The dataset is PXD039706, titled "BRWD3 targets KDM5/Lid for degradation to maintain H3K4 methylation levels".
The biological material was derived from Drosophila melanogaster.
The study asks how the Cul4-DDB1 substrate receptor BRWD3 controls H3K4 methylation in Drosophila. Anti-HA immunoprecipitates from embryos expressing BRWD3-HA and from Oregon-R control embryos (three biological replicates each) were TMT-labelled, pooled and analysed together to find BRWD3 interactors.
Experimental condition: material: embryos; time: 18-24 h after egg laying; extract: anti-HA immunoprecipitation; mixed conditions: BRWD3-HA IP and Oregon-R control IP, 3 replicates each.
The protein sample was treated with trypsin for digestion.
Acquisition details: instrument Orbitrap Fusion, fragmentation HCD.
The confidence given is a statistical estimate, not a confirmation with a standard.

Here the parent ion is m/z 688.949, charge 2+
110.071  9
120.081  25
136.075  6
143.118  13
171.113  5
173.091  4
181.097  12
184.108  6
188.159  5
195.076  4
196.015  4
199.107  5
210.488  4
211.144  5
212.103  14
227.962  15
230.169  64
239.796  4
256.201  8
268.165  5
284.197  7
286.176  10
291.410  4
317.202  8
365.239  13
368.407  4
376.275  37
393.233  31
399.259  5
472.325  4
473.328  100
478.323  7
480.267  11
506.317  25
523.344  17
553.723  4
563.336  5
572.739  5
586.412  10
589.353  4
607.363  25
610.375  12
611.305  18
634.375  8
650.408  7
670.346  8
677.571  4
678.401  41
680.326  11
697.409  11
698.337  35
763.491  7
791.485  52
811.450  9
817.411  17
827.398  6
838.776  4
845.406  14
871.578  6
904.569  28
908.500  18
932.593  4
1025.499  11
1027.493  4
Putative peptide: [TMT6plex]-YLTALIPK[TMT6plex]
Match confidence: secure, 99%
Modifications: a TMT 6/10/11-plex tag on the N-terminus and a TMT 6/10/11-plex tag on K8
Calculated mass: 1375.8845 Da
Intensity explained: 56%
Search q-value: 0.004
Species: Drosophila melanogaster
Precursor neutral mass: 1375.883 Da
Peptide ends: one end was not made by the enzyme
Fragment ions: y1 376.28 | y2 473.33 | y3 586.41 | y6 871.58 | b1 393.23 | b2 506.32 | b3 607.36 | b4 678.40 | b5 791.49 | b6 904.57 | b3-H2O 589.35 | a1 365.24 | a2 478.32 | a4 650.41 | a5 763.49 | int TA 173.09 | int IP 211.14 | int LTA-H2O 268.17 | int LTA 286.18 | int LTAL 399.26 | imm. Y 136.08 | intact tag 230.17